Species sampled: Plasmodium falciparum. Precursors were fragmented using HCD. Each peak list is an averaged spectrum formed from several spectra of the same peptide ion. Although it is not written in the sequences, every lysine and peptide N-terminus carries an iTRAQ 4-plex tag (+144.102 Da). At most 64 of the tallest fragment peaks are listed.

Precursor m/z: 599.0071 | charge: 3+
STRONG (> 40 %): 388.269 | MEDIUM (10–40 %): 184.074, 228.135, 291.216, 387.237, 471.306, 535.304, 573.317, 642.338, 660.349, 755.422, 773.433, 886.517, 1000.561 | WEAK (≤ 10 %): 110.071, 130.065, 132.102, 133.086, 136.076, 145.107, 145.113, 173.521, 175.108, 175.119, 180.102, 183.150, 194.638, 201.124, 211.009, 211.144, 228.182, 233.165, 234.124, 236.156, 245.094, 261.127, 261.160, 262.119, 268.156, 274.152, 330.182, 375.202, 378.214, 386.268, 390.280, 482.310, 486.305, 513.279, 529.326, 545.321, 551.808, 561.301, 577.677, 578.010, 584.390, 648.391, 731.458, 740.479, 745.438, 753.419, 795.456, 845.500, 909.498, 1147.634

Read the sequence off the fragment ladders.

From precursor m/z 599.0071 and charge 3+, the neutral mass comes to 1793.999 Da.

y ions: C-terminus first, starting mass water plus a proton (19.018):
y1 291.216: +272.198 = K(+144.10)
y2 388.269: +97.053 = P
y3 535.304: +147.035 = M(+15.99)
y4 648.391: +113.087 = L/I
y5 795.456: +147.065 = F
y6 909.498: +114.042 = N
From: last y ion; to: whole peptide (MH+); difference: 885.51 = an open gap

With a proton (1.007) as the starting point, the b ladder from the N-terminus reads:
b1 274.152: +273.145 = E with the terminal +144.10
b2 387.237: +113.085 = L/I
b3 573.317: +186.080 = W
b4 660.349: +87.032 = S
b5 773.433: +113.084 = L/I
b6 886.517: +113.084 = L/I
b7 1000.561: +114.044 = N
b8 1147.634: +147.073 = F

So the match is ELWSLLNFLM(ox)PK, and its mass works out to 1793.999 Da. The mass differences alone cannot distinguish L from I.

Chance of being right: 0.99
Marked peaks: 145.107 cleaved tag, 194.638 y2^2+, 201.124 internal-SL, 228.135 internal-LN, 233.165 internal-FL-28, 234.124 internal-NF-28, 236.156 y3-64^2+, 245.094 internal-M(ox)P, 261.127 internal-LM(ox), 261.160 internal-FL, 262.119 internal-NF, 268.156 y3^2+, 274.152 b1, 291.216 y1, 375.202 internal-LNF, 387.237 b2, 388.269 y2, 471.306 y3-64, 535.304 y3, 545.321 a3, 573.317 b3, 577.677 precursor-64^3+, 578.010 precursor-64^3+ 13C, 584.390 y4-64, 642.338 b4-18, 648.391 y4, 660.349 b4, 731.458 y5-64, 745.438 a5, 755.422 b5-18, 773.433 b5, 795.456 y5, 845.500 y6-64, 886.517 b6, 909.498 y6, 1000.561 b7, 1147.634 b8